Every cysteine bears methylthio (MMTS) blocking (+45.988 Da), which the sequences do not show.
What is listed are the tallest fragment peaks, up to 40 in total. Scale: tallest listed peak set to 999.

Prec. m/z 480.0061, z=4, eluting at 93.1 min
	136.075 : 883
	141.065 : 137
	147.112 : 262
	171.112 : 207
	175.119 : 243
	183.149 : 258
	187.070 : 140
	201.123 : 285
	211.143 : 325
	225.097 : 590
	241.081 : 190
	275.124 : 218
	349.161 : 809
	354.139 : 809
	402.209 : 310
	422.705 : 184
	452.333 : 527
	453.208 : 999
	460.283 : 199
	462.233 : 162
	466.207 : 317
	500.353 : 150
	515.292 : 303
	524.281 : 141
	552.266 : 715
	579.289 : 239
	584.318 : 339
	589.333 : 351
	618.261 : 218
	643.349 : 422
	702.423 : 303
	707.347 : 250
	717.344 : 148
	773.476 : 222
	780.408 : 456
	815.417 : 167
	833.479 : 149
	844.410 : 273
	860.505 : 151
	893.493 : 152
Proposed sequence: SHEVVPTPLIHQISGM(ox)R - very strong
Chemical formula: C83H137N25O25S | Mass error: +0.8 ppm | Explained intensity: 47% | Organism: Saccharomyces cerevisiae | Order not fixed by the main ion series: S1-H2, V5-T7, P8-I10, S14-M16
What each peak is:
mz,ion
175.119,y1
225.097,b2
354.139,b3
402.209,y4-CH4SO
422.705,y7^2
453.208,b4
466.207,y4
515.292,y5-CH4SO
579.289,y5
584.318,y10^2
643.349,y6-CH4SO
702.423,PLIHQI internal
707.347,y6
780.408,y7-CH4SO
844.410,y7
893.493,y8-CH4SO

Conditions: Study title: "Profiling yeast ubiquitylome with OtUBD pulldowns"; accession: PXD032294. Organism: Saccharomyces cerevisiae. Sample details: material: whole cell lysate, affinity pulldown eluate; medium: YPD; time: mid-exponential phase. Proteolysis: trypsin. Which instrument? Q Exactive.